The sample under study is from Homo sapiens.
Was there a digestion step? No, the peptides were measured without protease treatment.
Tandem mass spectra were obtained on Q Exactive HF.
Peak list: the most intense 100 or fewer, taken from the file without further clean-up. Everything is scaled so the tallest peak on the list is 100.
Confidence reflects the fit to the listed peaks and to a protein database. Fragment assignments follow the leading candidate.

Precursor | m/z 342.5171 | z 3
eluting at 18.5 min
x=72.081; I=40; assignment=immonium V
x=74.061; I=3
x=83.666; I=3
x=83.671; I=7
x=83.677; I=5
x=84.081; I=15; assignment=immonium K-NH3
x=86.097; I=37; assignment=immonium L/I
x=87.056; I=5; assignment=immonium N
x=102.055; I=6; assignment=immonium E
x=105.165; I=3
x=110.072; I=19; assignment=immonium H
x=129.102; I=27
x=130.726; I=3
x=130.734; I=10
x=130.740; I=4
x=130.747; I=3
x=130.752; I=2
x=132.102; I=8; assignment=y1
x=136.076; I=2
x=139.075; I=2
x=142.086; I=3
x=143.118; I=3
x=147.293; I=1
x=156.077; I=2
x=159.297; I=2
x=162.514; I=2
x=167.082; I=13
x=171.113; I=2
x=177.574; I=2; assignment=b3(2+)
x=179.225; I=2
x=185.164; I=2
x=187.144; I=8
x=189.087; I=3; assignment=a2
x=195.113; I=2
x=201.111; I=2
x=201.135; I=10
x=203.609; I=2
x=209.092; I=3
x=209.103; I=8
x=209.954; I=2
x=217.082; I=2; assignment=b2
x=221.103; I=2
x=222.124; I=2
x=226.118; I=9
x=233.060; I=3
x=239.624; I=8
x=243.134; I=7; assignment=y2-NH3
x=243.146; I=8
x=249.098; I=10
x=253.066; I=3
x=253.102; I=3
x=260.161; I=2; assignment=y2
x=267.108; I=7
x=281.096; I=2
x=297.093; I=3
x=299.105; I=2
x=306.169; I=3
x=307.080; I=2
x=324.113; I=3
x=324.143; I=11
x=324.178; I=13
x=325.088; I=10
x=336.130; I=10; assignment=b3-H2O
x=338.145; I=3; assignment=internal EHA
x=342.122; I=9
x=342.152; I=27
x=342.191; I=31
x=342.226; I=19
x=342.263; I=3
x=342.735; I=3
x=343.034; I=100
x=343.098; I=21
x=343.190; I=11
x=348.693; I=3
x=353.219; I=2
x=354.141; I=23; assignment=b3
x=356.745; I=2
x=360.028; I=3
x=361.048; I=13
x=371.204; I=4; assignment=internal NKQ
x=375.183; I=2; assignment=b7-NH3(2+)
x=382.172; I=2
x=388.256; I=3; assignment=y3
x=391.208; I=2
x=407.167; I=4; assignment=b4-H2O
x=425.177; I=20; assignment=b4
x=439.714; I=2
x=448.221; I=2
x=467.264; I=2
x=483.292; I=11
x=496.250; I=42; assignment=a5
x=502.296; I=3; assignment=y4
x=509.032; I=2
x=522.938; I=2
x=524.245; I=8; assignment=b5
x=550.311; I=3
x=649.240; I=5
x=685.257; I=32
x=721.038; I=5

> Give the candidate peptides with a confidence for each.
SEHAVNKQL 0.99

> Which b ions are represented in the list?
b2, b3, b4 and b5.

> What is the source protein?
Cytosolic iron-sulfur assembly component 2B (CIAO2B, Q9Y3D0), residues 128 to 136.

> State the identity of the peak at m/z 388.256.
The signal at m/z 388.256 is annotated y3: the last 3 residues (KQL), charge 1+.